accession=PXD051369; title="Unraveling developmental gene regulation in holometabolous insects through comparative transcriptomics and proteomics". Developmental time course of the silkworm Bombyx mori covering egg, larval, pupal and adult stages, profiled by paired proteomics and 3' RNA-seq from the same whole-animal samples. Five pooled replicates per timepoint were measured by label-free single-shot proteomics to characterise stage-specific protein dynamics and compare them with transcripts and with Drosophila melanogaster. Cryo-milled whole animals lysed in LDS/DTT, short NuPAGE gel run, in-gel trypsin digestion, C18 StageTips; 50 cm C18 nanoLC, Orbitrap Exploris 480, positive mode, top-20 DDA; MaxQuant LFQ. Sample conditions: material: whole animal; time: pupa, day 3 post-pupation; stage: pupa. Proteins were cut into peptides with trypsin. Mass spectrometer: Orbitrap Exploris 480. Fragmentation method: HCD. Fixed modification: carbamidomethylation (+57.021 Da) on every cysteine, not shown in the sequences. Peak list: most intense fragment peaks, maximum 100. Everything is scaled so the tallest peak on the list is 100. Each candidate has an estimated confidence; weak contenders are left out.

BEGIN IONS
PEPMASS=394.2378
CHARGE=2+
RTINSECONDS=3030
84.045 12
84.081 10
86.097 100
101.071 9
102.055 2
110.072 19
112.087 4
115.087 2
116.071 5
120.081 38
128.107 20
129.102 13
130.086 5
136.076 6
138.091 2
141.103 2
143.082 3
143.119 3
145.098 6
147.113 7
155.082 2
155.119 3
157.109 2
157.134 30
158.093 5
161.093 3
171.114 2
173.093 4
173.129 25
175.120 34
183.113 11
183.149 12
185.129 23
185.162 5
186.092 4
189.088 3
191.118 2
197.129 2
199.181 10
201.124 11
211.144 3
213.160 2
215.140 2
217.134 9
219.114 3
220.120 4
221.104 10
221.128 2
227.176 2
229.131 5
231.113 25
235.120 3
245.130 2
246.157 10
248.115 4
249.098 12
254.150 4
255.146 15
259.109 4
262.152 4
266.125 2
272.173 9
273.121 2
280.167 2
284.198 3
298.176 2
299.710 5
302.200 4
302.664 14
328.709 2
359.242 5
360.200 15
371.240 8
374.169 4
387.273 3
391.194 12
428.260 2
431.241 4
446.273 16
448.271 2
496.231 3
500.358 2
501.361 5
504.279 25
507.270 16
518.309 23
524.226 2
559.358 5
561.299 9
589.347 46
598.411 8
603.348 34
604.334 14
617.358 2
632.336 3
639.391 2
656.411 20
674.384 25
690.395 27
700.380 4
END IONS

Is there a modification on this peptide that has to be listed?
None to report.

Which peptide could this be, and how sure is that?
1. LAVLTDR | 95%

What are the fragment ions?
86.097 -> imm(L/I), 112.087 -> imm(R-NH3), 157.109 -> y1-H2O, 157.134 -> a2, 158.093 -> y1-NH3, 175.120 -> y1, 185.129 -> b2, 273.121 -> y2-NH3, 284.198 -> b3, 374.169 -> y3-NH3, 391.194 -> y3, 504.279 -> y4, 603.348 -> y5, 674.384 -> y6